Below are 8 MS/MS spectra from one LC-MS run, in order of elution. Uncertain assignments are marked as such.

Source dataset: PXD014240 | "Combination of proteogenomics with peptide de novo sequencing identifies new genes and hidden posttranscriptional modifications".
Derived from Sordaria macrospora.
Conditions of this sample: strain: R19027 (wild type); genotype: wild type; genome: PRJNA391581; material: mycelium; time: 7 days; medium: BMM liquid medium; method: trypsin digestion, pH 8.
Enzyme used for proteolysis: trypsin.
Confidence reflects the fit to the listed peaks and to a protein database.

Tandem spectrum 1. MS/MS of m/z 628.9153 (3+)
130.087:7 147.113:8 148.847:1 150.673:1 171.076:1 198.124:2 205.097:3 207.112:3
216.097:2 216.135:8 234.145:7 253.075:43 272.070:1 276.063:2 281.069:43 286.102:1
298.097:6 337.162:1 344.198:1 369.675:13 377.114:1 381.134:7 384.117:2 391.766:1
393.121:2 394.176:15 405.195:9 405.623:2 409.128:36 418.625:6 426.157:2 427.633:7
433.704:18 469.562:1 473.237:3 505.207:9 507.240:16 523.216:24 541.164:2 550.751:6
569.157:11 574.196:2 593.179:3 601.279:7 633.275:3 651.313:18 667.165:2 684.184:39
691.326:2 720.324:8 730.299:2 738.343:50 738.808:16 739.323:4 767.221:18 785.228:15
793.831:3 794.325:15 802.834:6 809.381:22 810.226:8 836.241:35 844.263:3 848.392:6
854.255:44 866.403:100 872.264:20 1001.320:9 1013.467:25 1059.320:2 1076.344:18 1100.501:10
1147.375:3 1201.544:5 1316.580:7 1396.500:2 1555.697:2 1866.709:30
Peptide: C(+39.99)HQC(+57.02)DTSFGASKEC(+57.02)SK
Posterior probability: 75%
Observed mass: 1883.724 Da
Identified fragments: 130.087: y1-NH3+, 147.113: y1+, 205.097: int. FG, 216.097: int. GAS, 216.135: y2-H2O+, 234.145: y2+, 253.075: a2+, 276.063: int. C(+57.02)D, 281.069: b2+, 369.675: y6++, 377.114: int. C(+57.02)DT, 381.134: a3+, 384.117: b6-H2O++, 393.121: b6++, 394.176: y3+, 405.195: y7++, 409.128: b3+, 426.157: int. HQC(+57.02), 427.633: b7-H2O++, 433.704: y8++, 505.207: y4-H2O+, 507.240: y9++, 523.216: y4+, 541.164: a4+, 550.751: y10++, 569.157: b4+, 574.196: b10++, 601.279: y11++, 651.313: y5+, 667.165: b5-NH3+, 684.184: b5+, 720.324: y6-H2O+, 730.299: y13-NH3++, 738.343: y6+, 738.808: y13++, 767.221: b6-H2O+, 785.228: b6+, 793.831: y14-H2O++, 794.325: y14-NH3++, 802.834: y14++, 809.381: y7+, 844.263: a7+, 848.392: y8-H2O+, 854.255: b7-H2O+, 866.403: y8+, 872.264: b7+, 1001.320: b8-H2O+, 1013.467: y9+, 1059.320: b9-NH3+, 1076.344: b9+, 1100.501: y10+, 1147.375: b10+, 1201.544: y11+, 1316.580: y12+

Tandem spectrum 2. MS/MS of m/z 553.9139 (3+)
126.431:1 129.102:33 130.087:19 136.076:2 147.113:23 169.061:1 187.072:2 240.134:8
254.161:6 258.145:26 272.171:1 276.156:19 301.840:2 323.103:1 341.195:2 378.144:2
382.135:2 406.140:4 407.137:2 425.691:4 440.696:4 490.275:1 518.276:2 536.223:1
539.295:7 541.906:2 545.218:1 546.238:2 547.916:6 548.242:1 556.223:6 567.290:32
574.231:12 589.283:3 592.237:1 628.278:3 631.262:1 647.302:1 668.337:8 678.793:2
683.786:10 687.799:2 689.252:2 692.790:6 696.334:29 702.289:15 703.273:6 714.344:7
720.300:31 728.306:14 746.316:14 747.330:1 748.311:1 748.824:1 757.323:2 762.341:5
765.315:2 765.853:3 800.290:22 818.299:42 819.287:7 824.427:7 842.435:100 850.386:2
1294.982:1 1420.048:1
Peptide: EGVLHEDPRSPEEK with a calcium ion in place of two protons (+37.947 Da); the site is not settled
Posterior probability: 90%
Observed mass: 1658.720 Da
Identified fragments: 129.102: y1-H2O+, 130.087: y1-NH3+, 147.113: y1+, 169.061: b2-H2O+, 187.072: b2+, 254.161: int. PR, 258.145: a3+, 276.156: y2+, 341.195: int. PRS, 518.276: b5-H2O+, 536.223: b9++, 547.916: p-H2O+++, 548.242: p-NH3+++, 567.290: int. PRSPE, 589.283: y5+, 628.278: b11++, 631.262: y10++, 678.793: y11-H2O++, 683.786: b12-H2O++, 687.799: y11++, 692.790: b12++, 696.334: int. PRSPEE, 703.273: b6+, 748.311: b13-H2O++, 757.323: b13++, 765.853: y13++, 800.290: b7-H2O+, 818.299: b7+, 824.427: y7-H2O+, 842.435: y7+

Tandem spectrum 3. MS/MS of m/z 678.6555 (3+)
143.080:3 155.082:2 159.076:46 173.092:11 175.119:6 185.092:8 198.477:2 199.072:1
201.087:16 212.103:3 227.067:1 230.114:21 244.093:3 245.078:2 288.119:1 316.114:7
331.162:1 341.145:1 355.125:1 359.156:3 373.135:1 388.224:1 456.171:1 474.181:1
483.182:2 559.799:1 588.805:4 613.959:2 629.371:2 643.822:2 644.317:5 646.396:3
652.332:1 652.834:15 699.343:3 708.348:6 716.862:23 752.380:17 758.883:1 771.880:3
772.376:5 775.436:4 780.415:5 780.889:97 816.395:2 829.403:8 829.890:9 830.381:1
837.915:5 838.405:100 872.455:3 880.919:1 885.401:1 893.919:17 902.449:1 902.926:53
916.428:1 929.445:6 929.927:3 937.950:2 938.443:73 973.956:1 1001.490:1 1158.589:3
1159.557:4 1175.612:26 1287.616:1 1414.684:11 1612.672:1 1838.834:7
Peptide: SAAEDGAQQGTQN(+0.98)ETLTRR
Posterior probability: 40%
Close rivals: SAAEDGAQQ(+0.98)GTQNETLTRR (35%); SAAEDGAQQGTQ(+0.98)NETLTRR (20%)
The doubt is over which residue is modified.
Observed mass: 2032.945 Da
Identified fragments (top candidate): 143.080: int. AA, 159.076: b2+, 173.092: int. AE-CO, 175.119: y1+, 201.087: int. AE, 212.103: b3-H2O+, 227.067: int. ED-H2O, 230.114: b3+, 244.093: int. QN(+0.98), 245.078: int. ED, 316.114: int. AED, 331.162: a4+, 341.145: b4-H2O+, 355.125: int. QN(+0.98)E-H2O, 359.156: b4+, 373.135: int. QN(+0.98)E, 388.224: y6++, 456.171: b5-H2O+, 474.181: b5+, 588.805: y10++, 629.371: y5-NH3+, 643.822: y11-H2O++, 644.317: y11-NH3++, 646.396: y5+, 652.834: y11++, 708.348: y12-NH3++, 716.862: y12++, 752.380: y13++, 771.880: y14-H2O++, 772.376: y14-NH3++, 775.436: y6+, 780.889: y14++, 829.403: y15-H2O++, 829.890: y15-NH3++, 838.405: y15++, 872.455: y7-H2O+, 893.919: y16-H2O++, 902.926: y16++, 929.445: y17-H2O++, 929.927: y17-NH3++, 938.443: y17++, 973.956: y18++, 1001.490: y8-NH3+, 1158.589: y10-H2O+, 1159.557: y10-NH3+, 1287.616: y11-NH3+

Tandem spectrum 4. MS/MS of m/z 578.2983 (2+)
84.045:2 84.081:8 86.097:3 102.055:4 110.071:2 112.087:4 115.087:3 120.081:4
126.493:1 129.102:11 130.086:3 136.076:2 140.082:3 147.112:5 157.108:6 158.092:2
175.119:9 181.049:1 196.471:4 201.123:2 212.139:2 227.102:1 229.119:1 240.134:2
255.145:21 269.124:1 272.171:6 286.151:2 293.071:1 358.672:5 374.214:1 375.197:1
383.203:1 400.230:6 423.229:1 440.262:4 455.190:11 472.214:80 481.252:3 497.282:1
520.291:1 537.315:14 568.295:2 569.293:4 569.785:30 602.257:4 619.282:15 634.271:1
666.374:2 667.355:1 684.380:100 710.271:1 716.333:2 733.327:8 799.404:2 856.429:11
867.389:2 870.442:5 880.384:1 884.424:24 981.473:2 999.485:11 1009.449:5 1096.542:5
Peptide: READFPPAPR
Posterior probability: 99%
Precursor mass error: -1.0 ppm
Observed mass: 1154.582 Da
Termini: one end was not made by the enzyme
Identified fragments: 84.045: E-H2O immonium, 102.055: E immonium, 112.087: R-NH3 immonium, 120.081: F immonium, 157.108: y1-H2O+, 158.092: y1-NH3+, 175.119: y1+, 255.145: y2-NH3+, 269.124: b2-NH3+, 272.171: y2+, 286.151: b2+, 358.672: b6++, 423.229: y4-NH3+, 440.262: y4+, 455.190: b4-NH3+, 472.214: b4+, 520.291: y5-NH3+, 537.315: y5+, 569.293: p-H2O++, 569.785: p-NH3++, 602.257: b5-NH3+, 619.282: b5+, 667.355: y6-NH3+, 684.380: y6+, 716.333: b6+, 799.404: y7+, 856.429: a8+, 867.389: b8-NH3+, 870.442: y8+, 884.424: b8+, 981.473: b9+, 999.485: y9+

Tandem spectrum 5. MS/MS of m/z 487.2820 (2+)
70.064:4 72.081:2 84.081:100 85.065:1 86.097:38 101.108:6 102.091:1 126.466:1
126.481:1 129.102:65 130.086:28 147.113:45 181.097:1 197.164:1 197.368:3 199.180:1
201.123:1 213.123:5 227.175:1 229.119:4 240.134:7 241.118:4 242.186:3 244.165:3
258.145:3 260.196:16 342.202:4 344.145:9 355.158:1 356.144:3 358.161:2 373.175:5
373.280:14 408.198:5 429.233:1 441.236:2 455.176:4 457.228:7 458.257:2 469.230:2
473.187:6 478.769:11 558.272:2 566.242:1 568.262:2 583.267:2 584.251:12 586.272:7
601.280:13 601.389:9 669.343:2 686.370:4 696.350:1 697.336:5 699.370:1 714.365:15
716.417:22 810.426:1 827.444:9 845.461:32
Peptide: KEDIDLLK
Posterior probability: 99%
Precursor mass error: +0.3 ppm
Observed mass: 972.549 Da
Termini: one end was not made by the enzyme
Identified fragments: 84.081: K-NH3 immonium, 86.097: L/I immonium, 101.108: a1+, 129.102: y1-H2O+, 130.086: y1-NH3+, 147.113: y1+, 199.180: int. LL-CO, 201.123: int. DI-CO, 227.175: int. LL, 229.119: int. DI, 240.134: b2-H2O+, 241.118: b2-NH3+, 242.186: y2-H2O+, 258.145: b2+, 260.196: y2+, 342.202: int. IDL, 344.145: int. DID, 355.158: b3-H2O+, 356.144: b3-NH3+, 358.161: int. EDI, 373.175: b3+, 373.280: y3+, 457.228: int. DIDL, 469.230: b4-NH3+, 473.187: int. EDID, 478.769: p-NH3++, 583.267: b5-H2O+, 584.251: b5-NH3+, 601.280: b5+, 601.389: y5+, 686.370: a6+, 696.350: b6-H2O+, 697.336: b6-NH3+, 714.365: b6+, 716.417: y6+, 810.426: b7-NH3+, 827.444: b7+, 845.461: y7+

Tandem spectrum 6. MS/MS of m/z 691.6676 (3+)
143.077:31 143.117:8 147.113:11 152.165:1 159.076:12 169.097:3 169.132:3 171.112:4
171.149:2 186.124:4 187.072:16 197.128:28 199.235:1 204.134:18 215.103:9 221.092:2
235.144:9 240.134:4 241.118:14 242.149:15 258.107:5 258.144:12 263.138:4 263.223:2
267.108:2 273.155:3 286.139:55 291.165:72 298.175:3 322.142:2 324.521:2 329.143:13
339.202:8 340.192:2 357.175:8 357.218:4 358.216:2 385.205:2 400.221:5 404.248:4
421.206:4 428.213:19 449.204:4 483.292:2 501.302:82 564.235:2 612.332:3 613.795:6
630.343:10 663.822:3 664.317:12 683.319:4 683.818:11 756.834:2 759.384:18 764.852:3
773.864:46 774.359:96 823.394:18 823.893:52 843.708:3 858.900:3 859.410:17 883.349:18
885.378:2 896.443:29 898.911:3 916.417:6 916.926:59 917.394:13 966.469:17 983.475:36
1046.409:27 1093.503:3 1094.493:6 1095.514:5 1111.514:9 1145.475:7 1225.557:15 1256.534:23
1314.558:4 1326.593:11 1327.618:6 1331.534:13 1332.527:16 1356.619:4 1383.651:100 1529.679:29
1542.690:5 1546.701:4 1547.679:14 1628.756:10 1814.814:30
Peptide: AAVN(+0.98)AVYGTNQSHEEPISGK
Posterior probability: 99%
Precursor mass error: -0.0 ppm
Observed mass: 2071.981 Da
Identified fragments: 143.117: int. AV-CO, 147.113: y1+, 159.076: int. GT, 171.112: int. AV, 186.124: y2-H2O+, 187.072: int. N(+0.98)A, 204.134: y2+, 215.103: int. VN(+0.98), 221.092: int. YG, 235.144: int. VY-CO, 240.134: int. ISG-H2O, 242.149: b3+, 258.144: int. ISG, 263.138: int. VY, 267.108: int. HE, 273.155: y3-H2O+, 286.139: int. AVN(+0.98), 291.165: y3+, 298.175: int. PIS, 357.175: b4+, 385.205: int. VN(+0.98)AV, 400.221: a5+, 404.248: y4+, 421.206: int. VYGT, 428.213: b5+, 449.204: int. N(+0.98)AVY, 483.292: y5-H2O+, 501.302: y5+, 612.332: y6-H2O+, 630.343: y6+, 663.822: y12++, 683.319: y13-H2O++, 683.818: y13-NH3++, 759.384: y7+, 764.852: y14-H2O++, 773.864: y14++, 823.394: y15++, 858.900: y16++, 896.443: y8+, 916.417: y17++, 966.469: y9-NH3+, 983.475: y9+, 1094.493: y10-NH3+, 1225.557: y11+, 1383.651: y13+, 1529.679: y14-NH3+, 1546.701: y14+, 1628.756: y15-NH3+, 1814.814: y17-NH3+

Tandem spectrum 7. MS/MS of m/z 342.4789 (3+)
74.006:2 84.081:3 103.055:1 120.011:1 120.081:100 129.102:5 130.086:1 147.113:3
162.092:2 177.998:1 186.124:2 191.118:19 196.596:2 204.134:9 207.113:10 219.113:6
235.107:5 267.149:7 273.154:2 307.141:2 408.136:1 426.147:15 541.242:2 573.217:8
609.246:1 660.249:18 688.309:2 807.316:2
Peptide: AFFSFC(+119.00)GK
Posterior probability: 90%
Precursor mass error: +0.2 ppm
Observed mass: 1024.415 Da
Identified fragments: 84.081: K-NH3 immonium, 120.081: F immonium, 129.102: y1-H2O+, 130.086: y1-NH3+, 147.113: y1+, 186.124: y2-H2O+, 191.118: a2+, 204.134: y2+, 207.113: int. FS-CO, 219.113: b2+, 235.107: int. FS, 408.136: y3-H2O+, 426.147: y3+, 573.217: y4+, 660.249: y5+, 807.316: y6+

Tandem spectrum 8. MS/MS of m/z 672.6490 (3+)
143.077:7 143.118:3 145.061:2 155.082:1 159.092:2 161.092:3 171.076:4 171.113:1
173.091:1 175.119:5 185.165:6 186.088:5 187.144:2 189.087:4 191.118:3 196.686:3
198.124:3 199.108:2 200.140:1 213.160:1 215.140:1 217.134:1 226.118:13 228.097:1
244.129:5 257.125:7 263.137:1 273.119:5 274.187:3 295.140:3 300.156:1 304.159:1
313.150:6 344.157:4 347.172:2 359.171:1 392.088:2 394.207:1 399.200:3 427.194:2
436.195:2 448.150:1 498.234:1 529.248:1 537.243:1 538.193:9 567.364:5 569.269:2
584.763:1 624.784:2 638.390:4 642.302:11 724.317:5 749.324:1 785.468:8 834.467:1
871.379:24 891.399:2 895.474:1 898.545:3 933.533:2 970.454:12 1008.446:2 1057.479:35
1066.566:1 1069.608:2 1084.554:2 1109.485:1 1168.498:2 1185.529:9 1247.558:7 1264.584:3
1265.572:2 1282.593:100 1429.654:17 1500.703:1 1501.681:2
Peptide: AATSGQAFPQSVFD(-18.01)HWER
Posterior probability: 85%
Precursor mass error: -1.7 ppm
Observed mass: 2014.925 Da
Identified fragments: 145.061: int. SG, 155.082: int. AT-H2O, 159.092: W immonium, 161.092: int. TS-CO, 171.076: int. TS-H2O, 173.091: int. AT, 175.119: y1+, 186.088: int. GQ, 189.087: int. TS, 226.118: b3-H2O+, 244.129: b3+, 257.125: int. GQA, 273.119: int. SGQ, 304.159: y2+, 313.150: b4-H2O+, 344.157: int. VFD(-18.01), 347.172: int. QAF, 427.194: y6-H2O++, 436.195: y6++, 498.234: b6-H2O+, 529.248: y8++, 569.269: b7-H2O+, 584.763: y9-NH3++, 724.317: y5+, 871.379: y6+, 970.454: y7+, 1057.479: y8+, 1168.498: y9-NH3+, 1185.529: y9+, 1264.584: y10-H2O+, 1265.572: y10-NH3+, 1282.593: y10+, 1429.654: y11+, 1500.703: y12+